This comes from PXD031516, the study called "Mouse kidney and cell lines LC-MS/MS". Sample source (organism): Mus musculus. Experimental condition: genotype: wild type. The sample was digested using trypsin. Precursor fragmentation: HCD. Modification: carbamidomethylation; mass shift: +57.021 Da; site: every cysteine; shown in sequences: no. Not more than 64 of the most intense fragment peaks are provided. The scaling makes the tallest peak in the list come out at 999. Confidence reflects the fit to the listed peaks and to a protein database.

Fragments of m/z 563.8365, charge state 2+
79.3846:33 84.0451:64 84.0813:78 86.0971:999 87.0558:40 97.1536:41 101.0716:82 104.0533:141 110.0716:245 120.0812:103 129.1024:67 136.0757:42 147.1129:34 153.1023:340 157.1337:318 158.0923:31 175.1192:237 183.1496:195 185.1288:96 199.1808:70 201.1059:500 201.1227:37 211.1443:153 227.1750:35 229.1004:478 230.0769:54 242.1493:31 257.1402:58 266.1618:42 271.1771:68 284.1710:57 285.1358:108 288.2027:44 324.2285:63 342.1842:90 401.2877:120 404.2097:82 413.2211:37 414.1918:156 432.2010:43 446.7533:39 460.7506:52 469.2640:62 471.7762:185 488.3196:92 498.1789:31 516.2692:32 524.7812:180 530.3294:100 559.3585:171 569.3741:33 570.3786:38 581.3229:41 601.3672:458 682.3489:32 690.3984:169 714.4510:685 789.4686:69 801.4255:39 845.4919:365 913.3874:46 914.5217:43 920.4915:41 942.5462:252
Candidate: ALPMIAEIIR - 99%
Formula: C51H91N13O13S; Bond coverage: 8 of 9; Source protein: Tumor necrosis factor alpha-induced protein 2 (Tnfaip2, Q61333); Location: 614-623; Species: Mus musculus
Fragment annotation: 84.05 immonium E-H2O, 86.10 immonium L/I, 104.05 immonium M, 157.13 a2, 158.09 y1-NH3, 175.12 y1, 183.15 internal-LP-CO, 185.13 b2, 199.18 internal-II-CO, 201.11 internal-PM-CO, 211.14 internal-LP, 227.18 internal-II, 229.10 internal-PM, 271.18 y2-NH3, 288.20 y2, 342.18 internal-LPM, 401.29 y3, 413.22 b4, 471.78 y8²⁺, 530.33 y4, 601.37 y5, 714.45 y6, 845.49 y7, 942.55 y8